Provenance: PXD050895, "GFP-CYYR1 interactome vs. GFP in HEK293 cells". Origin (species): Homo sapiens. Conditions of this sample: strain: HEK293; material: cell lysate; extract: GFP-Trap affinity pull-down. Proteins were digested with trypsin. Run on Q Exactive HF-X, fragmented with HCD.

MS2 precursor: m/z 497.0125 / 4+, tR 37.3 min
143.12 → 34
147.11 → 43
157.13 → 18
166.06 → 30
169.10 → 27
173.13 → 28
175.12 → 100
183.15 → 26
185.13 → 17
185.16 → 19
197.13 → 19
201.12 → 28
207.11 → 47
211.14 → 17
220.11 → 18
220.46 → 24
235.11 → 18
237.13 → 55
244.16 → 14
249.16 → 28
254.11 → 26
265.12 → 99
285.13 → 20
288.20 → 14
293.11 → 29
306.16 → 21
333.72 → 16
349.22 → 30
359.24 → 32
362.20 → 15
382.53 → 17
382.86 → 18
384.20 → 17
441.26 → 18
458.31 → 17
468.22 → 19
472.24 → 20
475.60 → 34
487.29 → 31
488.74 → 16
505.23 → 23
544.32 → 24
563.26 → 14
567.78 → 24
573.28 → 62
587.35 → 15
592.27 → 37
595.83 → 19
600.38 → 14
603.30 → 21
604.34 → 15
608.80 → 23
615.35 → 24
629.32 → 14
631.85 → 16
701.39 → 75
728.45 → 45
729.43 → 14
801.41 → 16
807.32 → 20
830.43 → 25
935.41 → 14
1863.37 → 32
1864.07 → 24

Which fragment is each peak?
175.12 is y1 +R, 306.16 is y2 +M, 563.26 is y4 +QE, 807.32 is y6 +DE, 468.22 is y7²⁺ +K, 573.28 is y9²⁺ +PL, 382.53 is y9³⁺, 608.80 is y10²⁺ +A, 629.32 is y16³⁺, 384.20 is b3 +VHF, 382.86 is y9³⁺ 13C

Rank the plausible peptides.
VHFSIGKAPLKDEQEMR
Probability correct: 0.99
Alternative assignments: n/a

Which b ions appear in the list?
b3.

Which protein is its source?
E3 ubiquitin-protein ligase MYCBP2 (MYCBP2, O75592), residues 2967 to 2983.